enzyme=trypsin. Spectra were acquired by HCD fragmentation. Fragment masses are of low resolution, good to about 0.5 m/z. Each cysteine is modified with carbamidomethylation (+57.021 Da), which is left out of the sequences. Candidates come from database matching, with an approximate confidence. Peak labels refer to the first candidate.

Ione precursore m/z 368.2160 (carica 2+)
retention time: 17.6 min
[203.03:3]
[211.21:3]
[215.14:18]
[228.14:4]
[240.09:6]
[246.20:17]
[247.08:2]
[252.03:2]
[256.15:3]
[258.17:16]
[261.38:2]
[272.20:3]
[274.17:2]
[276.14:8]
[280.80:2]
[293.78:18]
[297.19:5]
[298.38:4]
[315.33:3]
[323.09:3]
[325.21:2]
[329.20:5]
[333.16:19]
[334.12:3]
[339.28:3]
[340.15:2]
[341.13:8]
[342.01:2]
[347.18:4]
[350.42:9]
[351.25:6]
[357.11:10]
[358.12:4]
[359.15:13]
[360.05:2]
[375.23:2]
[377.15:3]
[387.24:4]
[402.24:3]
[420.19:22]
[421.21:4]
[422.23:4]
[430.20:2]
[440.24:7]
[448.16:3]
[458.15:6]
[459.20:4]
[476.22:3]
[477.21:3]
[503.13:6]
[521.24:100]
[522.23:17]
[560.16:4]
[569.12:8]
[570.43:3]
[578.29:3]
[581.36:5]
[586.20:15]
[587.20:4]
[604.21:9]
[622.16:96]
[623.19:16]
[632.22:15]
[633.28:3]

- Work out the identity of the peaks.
  y2 +VK: 246.20
y3 +S: 333.16
y4 +S: 420.19
y5 +T: 521.24
y6 +T: 622.16
b2 +LT: 215.14
y2-H2O: 228.14
y4-H2O: 402.24
y6-H2O: 604.21
p-H2O++: 359.15
y4 13C: 421.21
y5 13C: 522.23
y6 13C: 623.19

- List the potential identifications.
  LTTSSVK (prob. 0.99)

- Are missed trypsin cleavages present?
  No site was missed.